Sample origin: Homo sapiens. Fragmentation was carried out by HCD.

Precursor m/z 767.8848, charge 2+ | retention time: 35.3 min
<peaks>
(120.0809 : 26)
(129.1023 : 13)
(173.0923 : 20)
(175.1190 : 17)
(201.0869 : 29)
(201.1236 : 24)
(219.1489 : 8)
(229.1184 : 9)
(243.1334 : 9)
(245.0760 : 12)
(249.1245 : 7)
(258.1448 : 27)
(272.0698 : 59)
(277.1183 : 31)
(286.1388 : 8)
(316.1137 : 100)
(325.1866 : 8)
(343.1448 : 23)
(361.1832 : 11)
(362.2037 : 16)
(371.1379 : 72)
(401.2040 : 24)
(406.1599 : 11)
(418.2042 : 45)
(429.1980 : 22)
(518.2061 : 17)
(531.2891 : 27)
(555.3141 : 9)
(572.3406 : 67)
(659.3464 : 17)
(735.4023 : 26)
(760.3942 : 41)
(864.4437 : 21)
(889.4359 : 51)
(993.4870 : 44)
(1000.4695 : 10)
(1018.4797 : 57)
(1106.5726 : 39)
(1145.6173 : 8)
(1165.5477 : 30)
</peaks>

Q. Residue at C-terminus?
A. Lysine [K].

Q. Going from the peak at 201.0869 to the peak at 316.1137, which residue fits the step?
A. The peaks are 115.0268 apart, matching aspartate (D) with residue mass 115.0269.

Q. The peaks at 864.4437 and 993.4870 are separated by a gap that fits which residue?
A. The gap is 129.0433, which matches glutamate (E), residue mass 129.0426.

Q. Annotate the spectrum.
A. 362.2037 = y3 +NTK; 572.3406 = y5 +PL; 735.4023 = y6 +Y; 864.4437 = y7 +E; 993.4870 = y8 +E; 1106.5726 = y9 +L; 201.0869 = b2 +AE; 316.1137 = b3 +D; 429.1980 = b4 +I; 129.1023 = y1-H2O; 555.3141 = y5-NH3; 173.0923 = a2; 401.2040 = a4; 325.1866 = int. PLN

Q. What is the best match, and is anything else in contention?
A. AEDILEEYPLNTK (prob. 99%)

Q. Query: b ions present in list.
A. b2, b3 and b4.